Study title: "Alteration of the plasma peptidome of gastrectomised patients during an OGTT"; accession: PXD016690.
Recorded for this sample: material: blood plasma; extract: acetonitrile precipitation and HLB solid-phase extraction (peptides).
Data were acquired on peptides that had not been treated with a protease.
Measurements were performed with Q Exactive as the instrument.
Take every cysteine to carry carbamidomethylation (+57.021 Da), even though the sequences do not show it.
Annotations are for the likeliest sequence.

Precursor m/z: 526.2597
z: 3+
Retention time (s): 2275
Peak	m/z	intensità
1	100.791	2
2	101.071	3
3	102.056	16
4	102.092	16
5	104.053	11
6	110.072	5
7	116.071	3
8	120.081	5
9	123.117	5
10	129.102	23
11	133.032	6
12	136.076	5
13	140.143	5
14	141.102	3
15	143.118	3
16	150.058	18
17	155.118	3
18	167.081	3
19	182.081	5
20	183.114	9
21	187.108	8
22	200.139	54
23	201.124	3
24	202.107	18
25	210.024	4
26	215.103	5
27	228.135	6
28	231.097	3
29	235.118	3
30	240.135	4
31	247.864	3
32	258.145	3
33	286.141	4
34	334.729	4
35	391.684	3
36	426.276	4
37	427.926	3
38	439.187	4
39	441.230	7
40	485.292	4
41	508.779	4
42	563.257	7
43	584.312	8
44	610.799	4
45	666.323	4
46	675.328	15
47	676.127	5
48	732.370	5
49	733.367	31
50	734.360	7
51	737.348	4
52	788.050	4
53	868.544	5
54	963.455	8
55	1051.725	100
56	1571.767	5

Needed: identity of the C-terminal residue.
Methionine [M].

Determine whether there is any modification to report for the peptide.
No, none to report.

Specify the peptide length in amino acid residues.
13 residues.

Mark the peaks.
101.071 (immonium Q); 102.056 (immonium E); 104.053 (immonium M); 150.058 (y1); 200.139 (a2); 228.135 (b2); 563.257 (y4); 610.799 (y10^2); 666.323 (y11-18^2); 675.328 (y11^2); 733.367 (y6); 963.455 (y8)

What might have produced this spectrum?
NLEKETEGLRQEM
Assignment confidence: confident

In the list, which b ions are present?
b2.

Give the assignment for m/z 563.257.
That's y4 at m/z 563.257, in other words the last 4 residues (RQEM), charge 1+.

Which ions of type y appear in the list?
y1, y4, y6, y8, y10 and y11.